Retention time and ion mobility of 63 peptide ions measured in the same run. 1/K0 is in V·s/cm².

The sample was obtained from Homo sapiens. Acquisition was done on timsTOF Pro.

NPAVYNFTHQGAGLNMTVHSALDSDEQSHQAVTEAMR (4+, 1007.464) RT 63.0 min; 1/K0 = 1.118
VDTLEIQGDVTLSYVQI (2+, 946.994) RT 99.9 min; 1/K0 = 1.168
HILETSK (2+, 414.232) RT 3.9 min; 1/K0 = 0.824
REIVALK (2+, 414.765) RT 22.5 min; 1/K0 = 0.814
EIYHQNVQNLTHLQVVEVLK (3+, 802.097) RT 65.7 min; 1/K0 = 1.012
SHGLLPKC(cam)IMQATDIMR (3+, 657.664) RT 39.5 min; 1/K0 = 0.900
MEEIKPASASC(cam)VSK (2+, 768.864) RT 28.1 min; 1/K0 = 1.046
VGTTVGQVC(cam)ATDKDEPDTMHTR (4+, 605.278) RT 33.1 min; 1/K0 = 0.892
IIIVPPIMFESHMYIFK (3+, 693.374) RT 101.1 min; 1/K0 = 1.007
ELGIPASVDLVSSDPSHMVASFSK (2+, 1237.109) RT 85.5 min; 1/K0 = 1.326
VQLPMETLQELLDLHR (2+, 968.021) RT 99.7 min; 1/K0 = 1.236
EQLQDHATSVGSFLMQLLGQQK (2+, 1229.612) RT 99.9 min; 1/K0 = 1.315
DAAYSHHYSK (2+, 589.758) RT 0.2 min; 1/K0 = 0.872
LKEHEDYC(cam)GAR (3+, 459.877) RT 11.8 min; 1/K0 = 0.785
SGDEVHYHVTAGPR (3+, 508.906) RT 23.1 min; 1/K0 = 0.839
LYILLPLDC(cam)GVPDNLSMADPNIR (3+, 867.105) RT 103.0 min; 1/K0 = 1.014
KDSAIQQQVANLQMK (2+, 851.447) RT 43.9 min; 1/K0 = 1.079
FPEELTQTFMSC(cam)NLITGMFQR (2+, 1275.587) RT 104.7 min; 1/K0 = 1.330
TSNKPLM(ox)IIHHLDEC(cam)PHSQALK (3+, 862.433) RT 38.6 min; 1/K0 = 0.977
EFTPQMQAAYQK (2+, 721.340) RT 41.5 min; 1/K0 = 0.993
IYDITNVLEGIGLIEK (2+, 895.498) RT 104.6 min; 1/K0 = 1.134
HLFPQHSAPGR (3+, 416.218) RT 20.3 min; 1/K0 = 0.812
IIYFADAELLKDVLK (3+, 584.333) RT 94.0 min; 1/K0 = 0.907
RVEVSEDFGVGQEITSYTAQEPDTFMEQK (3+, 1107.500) RT 73.4 min; 1/K0 = 1.092
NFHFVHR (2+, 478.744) RT 18.2 min; 1/K0 = 0.832
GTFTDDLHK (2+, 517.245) RT 27.3 min; 1/K0 = 0.846
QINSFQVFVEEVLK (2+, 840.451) RT 103.1 min; 1/K0 = 1.099
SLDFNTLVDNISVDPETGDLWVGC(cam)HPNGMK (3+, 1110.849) RT 97.2 min; 1/K0 = 1.066
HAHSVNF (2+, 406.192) RT 9.4 min; 1/K0 = 0.773
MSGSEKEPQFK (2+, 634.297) RT 20.7 min; 1/K0 = 0.932
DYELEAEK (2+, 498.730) RT 18.8 min; 1/K0 = 0.844
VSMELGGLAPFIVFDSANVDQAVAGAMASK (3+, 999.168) RT 108.4 min; 1/K0 = 1.123
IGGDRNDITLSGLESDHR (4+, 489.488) RT 42.8 min; 1/K0 = 0.807
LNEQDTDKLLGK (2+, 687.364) RT 37.1 min; 1/K0 = 1.003
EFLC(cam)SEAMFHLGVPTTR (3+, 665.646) RT 75.6 min; 1/K0 = 0.932
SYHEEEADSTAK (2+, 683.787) RT 10.0 min; 1/K0 = 0.927
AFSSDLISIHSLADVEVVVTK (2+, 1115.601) RT 89.4 min; 1/K0 = 1.286
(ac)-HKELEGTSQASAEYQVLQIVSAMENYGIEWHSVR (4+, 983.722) RT 71.2 min; 1/K0 = 1.107
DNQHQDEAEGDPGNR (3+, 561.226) RT 12.7 min; 1/K0 = 0.819
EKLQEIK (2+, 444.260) RT 14.0 min; 1/K0 = 0.802
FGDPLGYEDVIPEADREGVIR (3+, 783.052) RT 75.3 min; 1/K0 = 1.033
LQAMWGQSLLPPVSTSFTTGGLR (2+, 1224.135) RT 97.1 min; 1/K0 = 1.303
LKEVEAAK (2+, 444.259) RT 4.7 min; 1/K0 = 0.815
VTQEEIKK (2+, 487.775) RT 3.5 min; 1/K0 = 0.821
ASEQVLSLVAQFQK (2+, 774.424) RT 76.2 min; 1/K0 = 1.050
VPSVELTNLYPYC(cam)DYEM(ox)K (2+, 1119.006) RT 74.7 min; 1/K0 = 1.247
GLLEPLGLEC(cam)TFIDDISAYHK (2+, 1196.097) RT 101.7 min; 1/K0 = 1.349
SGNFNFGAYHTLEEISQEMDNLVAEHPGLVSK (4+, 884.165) RT 102.8 min; 1/K0 = 1.008
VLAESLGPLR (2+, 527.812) RT 51.4 min; 1/K0 = 0.869
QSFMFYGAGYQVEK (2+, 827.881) RT 63.4 min; 1/K0 = 1.067
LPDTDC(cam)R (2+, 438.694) RT 18.8 min; 1/K0 = 0.790
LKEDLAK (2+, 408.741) RT 12.7 min; 1/K0 = 0.771
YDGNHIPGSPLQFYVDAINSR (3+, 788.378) RT 82.9 min; 1/K0 = 0.959
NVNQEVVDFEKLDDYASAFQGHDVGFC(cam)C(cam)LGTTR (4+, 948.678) RT 88.5 min; 1/K0 = 1.128
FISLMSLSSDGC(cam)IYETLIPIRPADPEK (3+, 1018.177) RT 102.3 min; 1/K0 = 1.131
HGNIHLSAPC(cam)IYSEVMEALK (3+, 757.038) RT 81.4 min; 1/K0 = 0.959
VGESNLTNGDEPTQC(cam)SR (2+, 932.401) RT 30.7 min; 1/K0 = 1.084
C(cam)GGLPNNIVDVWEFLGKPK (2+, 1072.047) RT 94.8 min; 1/K0 = 1.286
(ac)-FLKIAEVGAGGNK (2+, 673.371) RT 64.6 min; 1/K0 = 0.992
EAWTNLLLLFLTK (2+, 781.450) RT 112.4 min; 1/K0 = 1.046
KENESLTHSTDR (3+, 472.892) RT 1.0 min; 1/K0 = 0.800
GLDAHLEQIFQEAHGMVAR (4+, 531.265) RT 77.7 min; 1/K0 = 0.860
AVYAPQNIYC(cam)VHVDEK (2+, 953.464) RT 50.8 min; 1/K0 = 1.163